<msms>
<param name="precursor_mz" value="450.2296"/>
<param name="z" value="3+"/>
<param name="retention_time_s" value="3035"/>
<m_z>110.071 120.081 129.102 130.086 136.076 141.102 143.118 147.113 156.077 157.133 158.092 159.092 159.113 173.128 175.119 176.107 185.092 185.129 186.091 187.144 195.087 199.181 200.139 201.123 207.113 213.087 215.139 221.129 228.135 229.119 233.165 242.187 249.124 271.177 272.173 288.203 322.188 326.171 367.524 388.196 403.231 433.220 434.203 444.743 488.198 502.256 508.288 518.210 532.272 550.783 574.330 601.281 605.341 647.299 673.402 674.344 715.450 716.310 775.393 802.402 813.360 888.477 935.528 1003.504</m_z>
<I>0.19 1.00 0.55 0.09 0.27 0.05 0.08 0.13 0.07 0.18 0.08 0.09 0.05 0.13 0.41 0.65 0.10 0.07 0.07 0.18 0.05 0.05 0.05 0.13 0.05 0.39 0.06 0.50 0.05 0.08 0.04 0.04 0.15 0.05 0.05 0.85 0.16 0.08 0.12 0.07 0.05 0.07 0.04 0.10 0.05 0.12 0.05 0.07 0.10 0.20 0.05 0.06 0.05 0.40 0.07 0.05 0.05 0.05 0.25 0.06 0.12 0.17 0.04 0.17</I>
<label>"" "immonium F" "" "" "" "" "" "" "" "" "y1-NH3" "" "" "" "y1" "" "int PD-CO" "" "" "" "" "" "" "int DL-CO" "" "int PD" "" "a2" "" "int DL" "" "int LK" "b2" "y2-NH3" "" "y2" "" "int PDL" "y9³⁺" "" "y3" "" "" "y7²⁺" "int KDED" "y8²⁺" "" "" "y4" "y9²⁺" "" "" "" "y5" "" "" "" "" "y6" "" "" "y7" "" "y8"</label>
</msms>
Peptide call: FTPDLKDEDIR
Posterior probability: 99%
Chemical formula: C59H93N15O21
Precursor error: -0.1 ppm
Matched intensity: 56%
Measured neutral mass: 1347.667 Da
Residues the ladder does not order: F1-T2

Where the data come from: Proteolytic enzyme: trypsin. Spectra were acquired by HCD fragmentation; the instrument was Orbitrap Exploris 480.